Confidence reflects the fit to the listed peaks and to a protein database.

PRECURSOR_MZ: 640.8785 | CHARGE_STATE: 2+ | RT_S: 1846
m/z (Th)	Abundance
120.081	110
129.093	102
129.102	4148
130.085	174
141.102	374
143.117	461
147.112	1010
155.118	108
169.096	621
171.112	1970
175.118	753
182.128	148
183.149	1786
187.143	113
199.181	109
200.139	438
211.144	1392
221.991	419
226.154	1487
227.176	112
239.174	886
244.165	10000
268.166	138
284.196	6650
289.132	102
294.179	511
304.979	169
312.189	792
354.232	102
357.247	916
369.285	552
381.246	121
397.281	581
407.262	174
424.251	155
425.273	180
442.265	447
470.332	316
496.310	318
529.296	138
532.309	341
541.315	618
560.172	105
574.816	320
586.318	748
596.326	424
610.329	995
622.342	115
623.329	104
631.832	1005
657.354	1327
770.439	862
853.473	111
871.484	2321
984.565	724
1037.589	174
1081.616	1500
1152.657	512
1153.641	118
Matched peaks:
- y2, 244.165
- y1-H2O, 129.102
- y9, 871.484
- int. PL-CO, 183.149
- y11, 1081.616
- y2-H2O, 226.154
- int. PL, 211.144
- y7, 657.354
- y1, 147.112
- y8, 770.439
- int. PLT, 312.189
- y6, 586.318
- y10, 984.565
- int. AP, 169.096
- y11 2+, 541.315
- y12, 1152.657
- int. PLT-H2O, 294.179
- y4, 442.265
- b2, 200.139
- int. AP-CO, 141.102
- y11-H2O 2+, 532.309
- int. PLTLA, 496.310
- int. PLTL, 425.273
- y1-NH3, 130.085
- b11, 1037.589
- y4-H2O, 424.251
- b2-H2O, 182.128
- y5, 529.296
- y9-H2O, 853.473
Suggested sequence: KAPLTLAGSPTPK (near certain)
Chemical formula: C58H101N15O17
Calculated monoisotopic mass: 1279.7500 Da
Matched intensity: 65%
Bond coverage: 11 of 12
Source protein: Protein Wiz (Wiz, O88286)
Residues: 1021-1033
Residues the ladder does not order: P10-T11

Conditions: Sample from Mus musculus. Experimental condition: material: male germ cells; fraction: fraction 5. The proteins were cleaved with trypsin. Precursors were fragmented using HCD; instrument: Q Exactive HF.